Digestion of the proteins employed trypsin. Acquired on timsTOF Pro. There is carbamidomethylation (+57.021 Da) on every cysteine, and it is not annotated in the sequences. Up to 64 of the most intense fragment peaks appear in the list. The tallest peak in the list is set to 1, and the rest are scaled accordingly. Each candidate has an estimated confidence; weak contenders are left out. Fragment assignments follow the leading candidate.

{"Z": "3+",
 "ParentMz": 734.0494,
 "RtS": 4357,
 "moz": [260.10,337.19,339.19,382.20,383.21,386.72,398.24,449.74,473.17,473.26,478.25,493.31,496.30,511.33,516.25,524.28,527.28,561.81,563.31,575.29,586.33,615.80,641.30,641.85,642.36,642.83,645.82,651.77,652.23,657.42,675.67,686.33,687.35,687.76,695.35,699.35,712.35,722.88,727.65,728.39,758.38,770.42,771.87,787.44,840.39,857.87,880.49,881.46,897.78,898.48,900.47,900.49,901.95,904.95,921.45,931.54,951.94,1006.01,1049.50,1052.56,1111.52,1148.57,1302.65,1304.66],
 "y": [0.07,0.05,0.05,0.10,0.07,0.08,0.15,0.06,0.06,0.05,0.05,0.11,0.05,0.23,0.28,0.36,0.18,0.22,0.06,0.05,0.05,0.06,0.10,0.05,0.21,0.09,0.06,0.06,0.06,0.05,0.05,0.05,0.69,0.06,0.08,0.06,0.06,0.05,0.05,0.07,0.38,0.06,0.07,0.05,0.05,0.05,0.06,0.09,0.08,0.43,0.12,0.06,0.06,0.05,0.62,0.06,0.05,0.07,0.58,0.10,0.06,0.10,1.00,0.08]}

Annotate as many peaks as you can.
524.28: y4; 687.35: y5 +Y; 758.38: y6 +A; 921.45: y7 +Y; 1049.50: y8 +Q; 1148.57: y9 +V; 1302.65: y11 +PG; 901.95: y15++; 398.24: b4; 511.33: b5 +I; 642.36: b6 +M; 770.42: b7 +Q; 898.48: b8 +Q; 1052.56: b10 +PG; 516.25: y8-H2O++; 642.83: y11-H2O++; 493.31: b5-H2O; 881.46: b8-NH3

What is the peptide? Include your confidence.
- VIGQIMQQPGVQYAYTTFR - high, 99%